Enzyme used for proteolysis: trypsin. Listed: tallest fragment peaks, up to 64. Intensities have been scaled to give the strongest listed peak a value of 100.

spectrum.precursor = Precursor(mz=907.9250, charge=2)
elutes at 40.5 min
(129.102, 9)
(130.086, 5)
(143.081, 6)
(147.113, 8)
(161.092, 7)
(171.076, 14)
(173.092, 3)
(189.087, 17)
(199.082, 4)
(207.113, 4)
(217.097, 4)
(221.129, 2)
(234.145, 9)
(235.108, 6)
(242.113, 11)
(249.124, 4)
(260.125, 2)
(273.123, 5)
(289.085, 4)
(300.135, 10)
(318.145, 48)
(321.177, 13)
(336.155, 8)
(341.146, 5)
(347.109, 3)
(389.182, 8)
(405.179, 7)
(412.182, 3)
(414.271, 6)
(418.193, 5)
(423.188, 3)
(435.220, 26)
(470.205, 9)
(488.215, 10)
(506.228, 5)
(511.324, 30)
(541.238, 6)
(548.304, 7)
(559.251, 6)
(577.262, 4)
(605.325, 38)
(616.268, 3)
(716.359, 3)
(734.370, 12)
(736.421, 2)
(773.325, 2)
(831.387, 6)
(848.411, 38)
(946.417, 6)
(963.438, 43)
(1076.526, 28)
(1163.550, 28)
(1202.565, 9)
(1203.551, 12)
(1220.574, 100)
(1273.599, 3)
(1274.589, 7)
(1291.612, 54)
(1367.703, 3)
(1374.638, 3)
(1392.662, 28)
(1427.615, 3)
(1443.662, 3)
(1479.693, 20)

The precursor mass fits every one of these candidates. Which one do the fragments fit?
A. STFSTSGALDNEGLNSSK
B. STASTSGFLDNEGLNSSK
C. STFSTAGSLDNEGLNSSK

C, which is STFSTAGSLDNEGLNSSK.

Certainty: high, 99%
Annotation:
147.113: y1
234.145: y2
321.177: y3
435.220: y4
548.304: y5
605.325: y6
734.370: y7
848.411: y8
963.438: y9
1076.526: y10
1163.550: y11
1220.574: y12
1291.612: y13
1392.662: y14
1479.693: y15
189.087: b2
336.155: b3
423.188: b4
129.102: y1-H2O
130.086: y1-NH3
418.193: y4-NH3
716.359: y7-H2O
831.387: y8-NH3
946.417: y9-NH3
1202.565: y12-H2O
1203.551: y12-NH3
1273.599: y13-H2O
1274.589: y13-NH3
1374.638: y14-H2O
171.076: b2-H2O
318.145: b3-H2O
405.179: b4-H2O
506.228: b5-H2O
577.262: b6-H2O
161.092: a2
173.092: TA internal
207.113: FS-CO internal
217.097: FS-H2O internal
221.129: TF-CO internal
235.108: FS internal
242.113: STA-H2O internal
249.124: TF internal
260.125: STA internal